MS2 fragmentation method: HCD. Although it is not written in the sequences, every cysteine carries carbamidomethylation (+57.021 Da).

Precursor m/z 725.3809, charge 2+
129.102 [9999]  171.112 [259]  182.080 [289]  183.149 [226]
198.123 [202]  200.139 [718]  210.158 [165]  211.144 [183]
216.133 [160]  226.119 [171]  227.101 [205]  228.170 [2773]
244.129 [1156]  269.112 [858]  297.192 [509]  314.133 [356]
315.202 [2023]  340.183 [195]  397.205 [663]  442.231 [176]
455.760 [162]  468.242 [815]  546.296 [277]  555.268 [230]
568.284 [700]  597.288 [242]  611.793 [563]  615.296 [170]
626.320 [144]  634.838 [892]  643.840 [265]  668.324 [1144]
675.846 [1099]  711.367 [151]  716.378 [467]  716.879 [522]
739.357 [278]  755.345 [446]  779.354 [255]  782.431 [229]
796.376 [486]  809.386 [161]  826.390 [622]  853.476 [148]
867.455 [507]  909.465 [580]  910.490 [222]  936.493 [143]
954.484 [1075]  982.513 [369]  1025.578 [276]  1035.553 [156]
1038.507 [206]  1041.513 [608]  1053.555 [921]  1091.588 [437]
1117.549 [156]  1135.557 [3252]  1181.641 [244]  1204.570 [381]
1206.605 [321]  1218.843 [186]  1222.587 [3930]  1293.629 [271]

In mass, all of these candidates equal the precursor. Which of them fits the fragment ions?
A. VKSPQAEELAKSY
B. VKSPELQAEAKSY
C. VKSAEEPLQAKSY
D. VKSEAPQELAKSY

Which one? B, VKSPELQAEAKSY. Series b and y, matched ions: 16 for A, 22 for B, 15 for C and 15 for D.

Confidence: almost certain, 99%
Peaks accounted for: 182.080: y1, 198.123: internal KS-H2O, 200.139: internal AK, 210.158: b2-H2O, 211.144: b2-NH3, 216.133: internal KS, 227.101: internal PE, 228.170: b2, 269.112: y2, 297.192: b3-H2O, 314.133: internal SPE, 315.202: b3, 340.183: internal PEL, 397.205: y3, 442.231: internal KSPE, 468.242: y4, 568.284: y10^2, 597.288: y5, 611.793: y11^2, 626.320: b12-NH3^2, 634.838: b12^2, 668.324: y6, 675.846: y12^2, 716.378: p-H2O^2, 716.879: p-H2O^2 isotope, 779.354: y7-NH3, 782.431: b7, 796.376: y7, 853.476: b8, 909.465: y8, 982.513: b9, 1035.553: b10-H2O, 1038.507: y9, 1053.555: b10, 1117.549: y10-H2O, 1135.557: y10, 1181.641: b11, 1204.570: y11-H2O, 1222.587: y11